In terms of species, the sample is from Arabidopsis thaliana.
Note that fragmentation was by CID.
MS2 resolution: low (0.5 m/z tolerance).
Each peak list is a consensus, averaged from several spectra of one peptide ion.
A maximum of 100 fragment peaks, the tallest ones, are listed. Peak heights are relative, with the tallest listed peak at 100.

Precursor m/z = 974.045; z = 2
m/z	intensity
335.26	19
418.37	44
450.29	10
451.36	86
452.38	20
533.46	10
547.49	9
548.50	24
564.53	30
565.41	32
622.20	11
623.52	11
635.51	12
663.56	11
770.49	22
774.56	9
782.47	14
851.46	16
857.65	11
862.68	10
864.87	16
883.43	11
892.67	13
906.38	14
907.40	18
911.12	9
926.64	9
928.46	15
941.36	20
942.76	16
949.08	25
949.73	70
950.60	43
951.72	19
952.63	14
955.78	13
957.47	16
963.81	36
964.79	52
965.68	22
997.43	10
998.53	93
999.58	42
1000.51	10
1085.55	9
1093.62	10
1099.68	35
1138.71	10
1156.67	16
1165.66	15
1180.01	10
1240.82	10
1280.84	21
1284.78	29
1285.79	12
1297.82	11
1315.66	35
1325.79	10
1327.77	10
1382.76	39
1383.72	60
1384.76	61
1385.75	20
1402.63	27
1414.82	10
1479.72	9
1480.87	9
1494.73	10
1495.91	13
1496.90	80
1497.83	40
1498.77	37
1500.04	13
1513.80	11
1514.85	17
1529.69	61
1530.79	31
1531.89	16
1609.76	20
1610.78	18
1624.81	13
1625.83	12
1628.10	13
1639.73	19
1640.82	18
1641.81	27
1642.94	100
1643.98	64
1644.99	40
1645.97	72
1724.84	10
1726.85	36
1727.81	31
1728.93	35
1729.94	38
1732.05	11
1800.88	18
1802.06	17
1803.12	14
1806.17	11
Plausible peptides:
* [+304.2054]-LFGC[+57.0215]TDSAQVLK[+304.2054] (99%)
Modified residues: an iTRAQ 8-plex tag on the N-terminus, carbamidomethylation on C4 and an iTRAQ 8-plex tag on K12
Theoretical neutral mass: 1946.0757 Da
Backbone bonds with an ion: 11 of 11
Residues the ladder does not order: none
Peak annotations: [(418.37, "b_1"), (451.36, "y_1"), (452.38, "y_1 isotope"), (547.49, "b_2-H2O or y_2-NH3"), (564.53, "y_2"), (565.41, "b_2"), (663.56, "y_3 or y_9++"), (774.56, "y_4-NH3"), (782.47, "b_4"), (862.68, "y_5"), (883.43, "b_5"), (949.73, "y_6"), (950.60, "y_6 isotope"), (964.79, "parent-H2O++"), (998.53, "b_6"), (999.58, "b_6 isotope"), (1085.55, "b_7"), (1156.67, "b_8"), (1165.66, "y_8"), (1284.78, "b_9"), (1285.79, "b_9 isotope"), (1325.79, "y_9"), (1382.76, "y_10"), (1383.72, "b_10"), (1384.76, "b_10 isotope"), (1479.72, "b_11-NH3"), (1480.87, "b_11-NH3 isotope"), (1496.90, "b_11"), (1497.83, "b_11 isotope"), (1529.69, "y_11"), (1530.79, "y_11 isotope")]